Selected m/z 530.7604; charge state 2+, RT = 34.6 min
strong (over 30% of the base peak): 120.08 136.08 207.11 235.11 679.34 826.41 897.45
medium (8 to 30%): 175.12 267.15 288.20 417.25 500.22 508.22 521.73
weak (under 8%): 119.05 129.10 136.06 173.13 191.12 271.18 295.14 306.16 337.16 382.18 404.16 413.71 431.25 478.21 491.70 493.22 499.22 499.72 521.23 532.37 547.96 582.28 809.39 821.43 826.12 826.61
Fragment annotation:
120.08 → F immonium
136.08 → Y immonium
175.12 → y1
207.11 → a2
235.11 → b2
267.15 → internal-FF-CO
271.18 → y2-NH3
288.20 → y2
295.14 → internal-FF
382.18 → b3
413.71 → y6 2+
417.25 → y3
679.34 → y5
809.39 → y6-NH3
826.41 → y6
897.45 → y7
Suggested sequence: YAFFDEIR, confident
Precursor error: +3.5 ppm
Intensity explained: 83%
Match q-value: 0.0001
Precursor neutral mass: 1059.506 Da
Order taken from the database: F4-D5

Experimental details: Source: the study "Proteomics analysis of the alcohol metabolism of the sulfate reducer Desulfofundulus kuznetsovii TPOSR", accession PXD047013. Sample source (organism): Desulfofundulus sp. TPOSR. Experimental condition: strain: TPOSR (DSM 110707); genome: GCF_011393055.1; material: cells; treatment: lactate (20 mM) as electron donor; time: mid-exponential phase. The protease here was trypsin. Spectra were acquired by HCD fragmentation; the instrument was Orbitrap Exploris 480.